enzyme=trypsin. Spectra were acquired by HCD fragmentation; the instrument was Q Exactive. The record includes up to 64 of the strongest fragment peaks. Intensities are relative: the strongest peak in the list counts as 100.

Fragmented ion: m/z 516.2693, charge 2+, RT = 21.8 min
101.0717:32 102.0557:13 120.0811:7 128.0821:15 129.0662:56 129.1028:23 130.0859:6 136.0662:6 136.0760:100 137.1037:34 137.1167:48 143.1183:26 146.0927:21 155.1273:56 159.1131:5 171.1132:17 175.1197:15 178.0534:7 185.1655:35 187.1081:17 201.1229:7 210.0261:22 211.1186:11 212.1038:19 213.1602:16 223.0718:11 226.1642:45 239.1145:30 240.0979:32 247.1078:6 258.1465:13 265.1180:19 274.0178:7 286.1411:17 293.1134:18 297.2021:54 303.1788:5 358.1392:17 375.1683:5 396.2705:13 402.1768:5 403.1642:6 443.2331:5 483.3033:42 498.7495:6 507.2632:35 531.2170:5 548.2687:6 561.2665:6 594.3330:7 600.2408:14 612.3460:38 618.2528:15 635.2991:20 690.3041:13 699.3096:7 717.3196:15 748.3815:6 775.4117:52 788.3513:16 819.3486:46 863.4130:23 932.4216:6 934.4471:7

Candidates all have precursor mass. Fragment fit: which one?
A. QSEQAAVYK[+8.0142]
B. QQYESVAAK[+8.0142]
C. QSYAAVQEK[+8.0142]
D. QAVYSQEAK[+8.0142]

The answer is B.

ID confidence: high
Labelled peaks:
ion	m/z
y1	155.1273
y2	226.1642
y3	297.2021
y4	396.2705
y5	483.3033
y6	612.3460
y7	775.4117
y1-H2O	137.1167
y6-H2O	594.3330
y8-H2O++	443.2331
b2-H2O	239.1145
b2-NH3	240.0979
b3-H2O	402.1768
b3-NH3	403.1642
b4-H2O	531.2170
b5-H2O	618.2528
b6-H2O	717.3196
a1	101.0717
prec-H2O++	507.2632
int(VA-CO)	143.1183
int(SV-CO)	159.1131
int(VA)	171.1132
int(SV)	187.1081
int(SVA)	258.1465
int(YE-CO)	265.1180
int(YE)	293.1134
imm. E	102.0557
imm. Y	136.0760